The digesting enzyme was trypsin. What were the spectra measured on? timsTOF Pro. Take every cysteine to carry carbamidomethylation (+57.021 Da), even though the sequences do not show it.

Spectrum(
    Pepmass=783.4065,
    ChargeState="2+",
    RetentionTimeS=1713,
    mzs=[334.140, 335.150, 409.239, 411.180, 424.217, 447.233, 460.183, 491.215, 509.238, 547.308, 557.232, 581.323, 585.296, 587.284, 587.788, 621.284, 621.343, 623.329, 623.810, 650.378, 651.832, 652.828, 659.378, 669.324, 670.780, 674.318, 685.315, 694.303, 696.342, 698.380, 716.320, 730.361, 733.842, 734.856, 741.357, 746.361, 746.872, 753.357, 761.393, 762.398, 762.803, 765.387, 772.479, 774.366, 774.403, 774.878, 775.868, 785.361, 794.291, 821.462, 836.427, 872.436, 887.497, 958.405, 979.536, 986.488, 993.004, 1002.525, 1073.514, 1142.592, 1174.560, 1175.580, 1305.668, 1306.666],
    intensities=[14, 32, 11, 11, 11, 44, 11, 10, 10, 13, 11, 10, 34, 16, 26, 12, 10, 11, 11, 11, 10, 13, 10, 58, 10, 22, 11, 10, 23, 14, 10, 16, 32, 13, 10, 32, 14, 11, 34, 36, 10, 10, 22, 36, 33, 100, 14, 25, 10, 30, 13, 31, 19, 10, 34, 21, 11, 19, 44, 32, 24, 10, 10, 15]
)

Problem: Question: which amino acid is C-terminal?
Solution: It is lysine (K).

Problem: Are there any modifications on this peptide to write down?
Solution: No reportable modification.

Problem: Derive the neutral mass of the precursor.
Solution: 1564.798 Da, found by subtracting 1.00728 from the m/z and multiplying the difference by 2.

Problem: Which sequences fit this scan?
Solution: {"TPRPQQLASYYNK": "99%"}

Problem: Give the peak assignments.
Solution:
979.536 b9
774.403 prec-H2O²⁺
1142.592 b10
821.462 b7
674.318 y5
986.488 y8
587.284 y4
1306.666 b11 13C
424.217 y3
1305.668 b11